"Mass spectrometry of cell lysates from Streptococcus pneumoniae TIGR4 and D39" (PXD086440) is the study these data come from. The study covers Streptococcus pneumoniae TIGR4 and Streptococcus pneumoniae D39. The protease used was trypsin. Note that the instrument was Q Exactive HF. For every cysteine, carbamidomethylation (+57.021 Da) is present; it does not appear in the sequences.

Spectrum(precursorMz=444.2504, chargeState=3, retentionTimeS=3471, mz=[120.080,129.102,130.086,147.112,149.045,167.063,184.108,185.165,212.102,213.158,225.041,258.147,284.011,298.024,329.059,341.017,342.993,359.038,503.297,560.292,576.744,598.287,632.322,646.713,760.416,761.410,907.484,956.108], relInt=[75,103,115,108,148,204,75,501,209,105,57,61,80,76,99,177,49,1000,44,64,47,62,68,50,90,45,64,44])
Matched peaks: y1 +K (147.11); y5 (632.32); y6 +K (760.42); y7 +F (907.48); b2 +VL (213.16); y1-H2O (129.10); y1-NH3 (130.09); y2-H2O (258.15); a2 (185.17); Imm-F (120.08)
Best match: VLPNFKENLEK (99%)
Mods: none | Elemental formula: C61H99N15O18 | Theoretical neutral mass: 1329.7293 Da | Precursor mass error: +0.1 ppm | Bond coverage: 5 of 10 | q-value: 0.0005 | From protein: Aminopeptidase PepS (pepS, A0A0H2ZQA9) | Residues: 2-12 | Order taken from the database: V1-L2, P3-N4, E7-E10